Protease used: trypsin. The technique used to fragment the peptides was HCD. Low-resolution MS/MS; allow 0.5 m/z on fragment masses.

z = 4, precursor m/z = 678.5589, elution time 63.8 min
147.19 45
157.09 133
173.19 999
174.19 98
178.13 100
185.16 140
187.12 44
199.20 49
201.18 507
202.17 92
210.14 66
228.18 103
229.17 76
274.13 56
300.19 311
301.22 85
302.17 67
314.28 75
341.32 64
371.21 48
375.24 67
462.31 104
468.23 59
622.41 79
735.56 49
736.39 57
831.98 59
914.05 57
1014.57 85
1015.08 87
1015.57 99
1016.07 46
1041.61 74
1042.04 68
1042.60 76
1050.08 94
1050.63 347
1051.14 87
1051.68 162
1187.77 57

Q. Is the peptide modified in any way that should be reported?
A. Yes. The peptide carries the following: carbamidomethylation on C20.

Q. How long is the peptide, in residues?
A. Residue count: 25.

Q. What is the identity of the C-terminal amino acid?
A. K (lysine).

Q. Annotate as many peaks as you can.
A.
a2	173.19
b2	201.18
y3-H2O	300.19
y5	462.31
y19²⁺	1050.08
y18²⁺	1014.57
y6	622.41
b3	314.28
y4	375.24
y11	1187.77
y7	735.56
y1	147.19

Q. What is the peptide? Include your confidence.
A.
* SLLADIASDYHNHSHGEELC[+57.0215]SGGNK | 99%

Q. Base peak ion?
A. The ion at m/z 173.19 is a2, corresponding to the first 2 residues (SL), charge 1+, minus CO.

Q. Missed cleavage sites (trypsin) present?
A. Missed sites: 0.

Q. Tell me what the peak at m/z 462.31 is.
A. The annotation at m/z 462.31 is y5, which stands for the last 5 residues (SGGNK), charge 1+.